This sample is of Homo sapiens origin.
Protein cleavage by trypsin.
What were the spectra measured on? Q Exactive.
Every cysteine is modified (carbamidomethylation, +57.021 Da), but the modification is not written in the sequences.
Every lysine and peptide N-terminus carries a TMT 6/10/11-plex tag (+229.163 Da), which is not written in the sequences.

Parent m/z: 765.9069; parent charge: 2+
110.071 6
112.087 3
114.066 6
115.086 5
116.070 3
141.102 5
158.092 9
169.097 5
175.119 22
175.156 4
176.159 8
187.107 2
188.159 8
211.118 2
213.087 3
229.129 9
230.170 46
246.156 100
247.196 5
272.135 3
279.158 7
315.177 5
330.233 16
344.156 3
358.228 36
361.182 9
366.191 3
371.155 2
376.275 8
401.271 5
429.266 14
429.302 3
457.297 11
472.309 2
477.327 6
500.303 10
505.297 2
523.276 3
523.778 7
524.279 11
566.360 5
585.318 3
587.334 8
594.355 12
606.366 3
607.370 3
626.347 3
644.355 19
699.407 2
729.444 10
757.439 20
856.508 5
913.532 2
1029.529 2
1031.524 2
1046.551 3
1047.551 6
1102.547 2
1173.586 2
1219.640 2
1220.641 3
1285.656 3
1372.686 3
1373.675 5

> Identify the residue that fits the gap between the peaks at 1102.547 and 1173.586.
For a gap of 71.039, the match is alanine (A), with residue mass 71.037.

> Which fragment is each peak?
246.156,y2
230.170,intact tag
358.228,b1
175.119,y1
757.439,b6
644.355,b5
330.233,a1
429.266,b2
500.303,b3
729.444,a6
158.092,y1-NH3
229.129,y2-NH3
361.182,y3
587.334,b4
856.508,b7
401.271,a2
112.087,Imm-R-NH3
344.156,y3-NH3
1285.656,b11
626.347,b5-H2O
472.309,a3
913.532,b8
1102.547,y11
1173.586,y12

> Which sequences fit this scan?
  QAASGLVGQEN[Deamidated]AR (prob. 0.99)

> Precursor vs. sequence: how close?
m/z calculated: 765.9073. Resulting error: -0.5 ppm.